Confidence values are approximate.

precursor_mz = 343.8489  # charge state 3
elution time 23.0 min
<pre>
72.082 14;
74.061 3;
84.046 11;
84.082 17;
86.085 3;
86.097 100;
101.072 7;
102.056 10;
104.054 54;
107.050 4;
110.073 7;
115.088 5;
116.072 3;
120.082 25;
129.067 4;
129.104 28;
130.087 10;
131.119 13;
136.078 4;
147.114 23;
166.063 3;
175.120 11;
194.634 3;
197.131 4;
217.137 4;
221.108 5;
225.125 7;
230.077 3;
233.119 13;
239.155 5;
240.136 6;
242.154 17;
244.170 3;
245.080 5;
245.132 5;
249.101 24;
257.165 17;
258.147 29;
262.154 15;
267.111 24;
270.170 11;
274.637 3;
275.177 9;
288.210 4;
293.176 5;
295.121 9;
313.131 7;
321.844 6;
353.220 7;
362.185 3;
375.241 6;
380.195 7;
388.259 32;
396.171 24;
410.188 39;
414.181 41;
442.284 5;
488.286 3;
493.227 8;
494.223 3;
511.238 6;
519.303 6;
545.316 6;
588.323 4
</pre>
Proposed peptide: EHFPMLQK, probability 99%
Molecular formula: C47H72N12O12S
Monoisotopic mass: 1028.5113 Da
Precursor mass error: +13.1 ppm
Share of listed intensity explained: 68%
Cleavages seen: 6 of 7
Taxon: Homo sapiens
Measured neutral mass: 1028.525 Da
Labelled peaks:
* 74.061 = y1^2
* 84.046 = imm E-H2O
* 84.082 = imm K-NH3
* 86.097 = imm L/I
* 101.072 = imm Q
* 102.056 = a1
* 104.054 = imm M
* 110.073 = imm H
* 120.082 = imm F
* 129.104 = y1-H2O
* 130.087 = y1-NH3
* 147.114 = y1
* 194.634 = y3^2
* 217.137 = internal FP-CO
* 242.154 = internal LQ
* 245.132 = internal FP
* 249.101 = b2-H2O
* 257.165 = y2-H2O
* 258.147 = y2-NH3
* 267.111 = b2
* 275.177 = y2
* 388.259 = y3
* 396.171 = b3-H2O
* 414.181 = b3
* 493.227 = b4-H2O
* 511.238 = b4
* 519.303 = y4

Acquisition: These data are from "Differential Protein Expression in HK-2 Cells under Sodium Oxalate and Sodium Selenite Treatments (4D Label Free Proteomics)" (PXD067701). Organism(s): Homo sapiens. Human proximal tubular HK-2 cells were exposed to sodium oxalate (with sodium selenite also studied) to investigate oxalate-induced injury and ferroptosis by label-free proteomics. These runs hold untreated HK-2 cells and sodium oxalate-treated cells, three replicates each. Digest: trypsin. For these measurements the instrument was Q Exactive and fragmentation was done by HCD.